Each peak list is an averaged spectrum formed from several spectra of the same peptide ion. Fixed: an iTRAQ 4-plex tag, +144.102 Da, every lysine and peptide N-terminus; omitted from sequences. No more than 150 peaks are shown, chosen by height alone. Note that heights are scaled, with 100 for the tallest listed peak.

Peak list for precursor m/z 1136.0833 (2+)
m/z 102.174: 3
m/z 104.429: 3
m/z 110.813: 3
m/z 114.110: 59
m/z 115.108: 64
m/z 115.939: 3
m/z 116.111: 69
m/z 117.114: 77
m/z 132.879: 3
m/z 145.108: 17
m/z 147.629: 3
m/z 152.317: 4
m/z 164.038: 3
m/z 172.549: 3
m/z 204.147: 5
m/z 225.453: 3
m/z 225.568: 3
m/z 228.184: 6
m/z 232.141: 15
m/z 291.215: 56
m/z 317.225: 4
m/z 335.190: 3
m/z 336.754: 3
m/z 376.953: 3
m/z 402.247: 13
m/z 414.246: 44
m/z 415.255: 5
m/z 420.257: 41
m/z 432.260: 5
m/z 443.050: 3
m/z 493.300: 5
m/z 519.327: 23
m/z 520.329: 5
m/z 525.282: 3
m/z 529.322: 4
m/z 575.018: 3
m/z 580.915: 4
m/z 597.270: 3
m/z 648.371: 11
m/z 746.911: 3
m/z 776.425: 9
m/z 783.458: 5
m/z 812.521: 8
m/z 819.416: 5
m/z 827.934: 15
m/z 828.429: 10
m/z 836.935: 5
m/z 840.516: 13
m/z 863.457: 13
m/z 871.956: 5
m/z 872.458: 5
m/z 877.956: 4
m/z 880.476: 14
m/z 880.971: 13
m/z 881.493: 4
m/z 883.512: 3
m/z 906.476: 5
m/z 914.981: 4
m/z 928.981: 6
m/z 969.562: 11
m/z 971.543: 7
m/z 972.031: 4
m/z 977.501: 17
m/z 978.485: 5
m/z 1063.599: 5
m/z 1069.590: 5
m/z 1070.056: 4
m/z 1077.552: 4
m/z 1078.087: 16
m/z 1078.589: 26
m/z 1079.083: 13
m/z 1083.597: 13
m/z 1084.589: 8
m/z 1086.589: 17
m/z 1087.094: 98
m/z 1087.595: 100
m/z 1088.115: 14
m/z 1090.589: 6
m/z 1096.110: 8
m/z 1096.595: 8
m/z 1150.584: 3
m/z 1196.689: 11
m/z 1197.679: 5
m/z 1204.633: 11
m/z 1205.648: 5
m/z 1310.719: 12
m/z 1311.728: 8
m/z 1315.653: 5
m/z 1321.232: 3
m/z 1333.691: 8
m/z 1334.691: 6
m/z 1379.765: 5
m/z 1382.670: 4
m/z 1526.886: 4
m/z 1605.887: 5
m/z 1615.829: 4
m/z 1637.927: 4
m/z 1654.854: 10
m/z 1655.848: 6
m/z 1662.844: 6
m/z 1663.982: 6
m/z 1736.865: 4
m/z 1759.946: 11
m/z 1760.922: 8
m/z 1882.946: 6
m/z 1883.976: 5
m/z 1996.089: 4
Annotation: 291.22 (y1 +K), 420.26 (y2 +E), 519.33 (y3 +V), 648.37 (y4 +E), 776.43 (y5 +Q), 863.46 (y6 +S), 977.50 (y7 +N), 1090.59 (y8 +I), 1204.63 (y9 +N), 1605.89 (y11 +KE), 1759.95 (y13 +PG), 880.48 (y13(2+)), 232.14 (b1 +S), 402.25 (y2-H2O), 1315.65 (y10-H2O), 871.96 (y13-NH3(2+)), 914.98 (y14-H3PO4(2+)), 414.25 (b3-H3PO4), 840.52 (b6-H3PO4), 969.56 (b7-H3PO4), 1083.60 (b8-H3PO4), 1196.69 (b9-H3PO4), 1310.72 (b10-H3PO4), 1654.85 (b13-H3PO4), 827.93 (b13-H3PO4(2+)), 204.15 (a1), 1087.09 (p-H3PO4(2+)), 783.46 (int PGKENI), 145.11 (whole tag), 114.11 (tag reporter), 115.11 (tag reporter), 116.11 (tag reporter), 117.11 (tag reporter), 415.26 (b3-H3PO4 isotope), 520.33 (y3 isotope), 828.43 (b13-H3PO4(2+) isotope), 872.46 (y13-NH3(2+) isotope), 880.97 (y13(2+) isotope), 1084.59 (b8-H3PO4 isotope), 1087.60 (p-H3PO4(2+) isotope), 1088.12 (p-H3PO4(2+) 2nd isotope), 1197.68 (b9-H3PO4 isotope), 1205.65 (y9 isotope), 1311.73 (b10-H3PO4 isotope), 1655.85 (b13-H3PO4 isotope), 1760.92 (y13 isotope)
Peptide: SLS[Phospho]PGKENINSQEVEK
Match confidence: 99%
Alternatives: none in contention
Formula: C85[13C]9H160N24[15N]3O35P
Intensity explained: 75%
Cleavages seen: 12 of 15
Residues whose order the peaks leave open: L2-S3, P4-G5, K6-E7

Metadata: Sample source (organism): Mus musculus. Fragmentation used: HCD.